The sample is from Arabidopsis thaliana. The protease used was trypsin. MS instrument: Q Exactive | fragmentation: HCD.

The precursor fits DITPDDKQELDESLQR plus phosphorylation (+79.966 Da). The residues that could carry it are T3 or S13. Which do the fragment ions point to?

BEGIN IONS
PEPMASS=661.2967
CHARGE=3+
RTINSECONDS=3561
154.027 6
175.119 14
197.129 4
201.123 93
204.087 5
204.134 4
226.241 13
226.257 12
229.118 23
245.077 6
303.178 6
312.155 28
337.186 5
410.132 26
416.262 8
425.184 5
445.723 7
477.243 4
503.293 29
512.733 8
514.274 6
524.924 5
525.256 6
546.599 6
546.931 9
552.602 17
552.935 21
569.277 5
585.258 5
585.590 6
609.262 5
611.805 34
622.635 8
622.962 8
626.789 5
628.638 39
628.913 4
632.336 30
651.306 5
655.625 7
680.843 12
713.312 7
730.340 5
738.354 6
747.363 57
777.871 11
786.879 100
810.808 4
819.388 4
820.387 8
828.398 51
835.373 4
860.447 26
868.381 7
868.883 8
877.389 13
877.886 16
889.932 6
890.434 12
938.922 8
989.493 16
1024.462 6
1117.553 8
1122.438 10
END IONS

The position is T3, as in DIT[Phospho]PDDKQELDESLQR. T3 accounts for y5 at 632.336, y6 at 747.363 and y13²⁺ at 786.879, which S13 cannot do.

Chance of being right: 0.99
Peak labels:
ion	m/z
y1	175.119
y2	303.178
y3	416.262
y4	503.293
y5	632.336
y6	747.363
y7	860.447
y8	989.493
y9	1117.553
y11²⁺	680.843
y12²⁺	738.354
y13²⁺	786.879
y13³⁺	524.924
y14²⁺	877.389
y14³⁺	585.258
b2	229.118
b3	410.132
b9	1122.438
y6-NH3	730.340
y13-H2O²⁺	777.871
y14-H3PO4²⁺	828.398
y14-H2O²⁺	868.381
b3-H3PO4	312.155
b9-H3PO4	1024.462
b9-H3PO4²⁺	512.733
b10-H3PO4²⁺	569.277
b10-H2O²⁺	609.262
b11-H3PO4²⁺	626.789
a2	201.123
p-H3PO4³⁺	628.638
p-NH3³⁺	655.625
int DE	245.077
int PDDKQE	713.312
y13³⁺ isotope	525.256
y14³⁺ isotope	585.590
y14-H2O²⁺ isotope	868.883
y14²⁺ isotope	877.886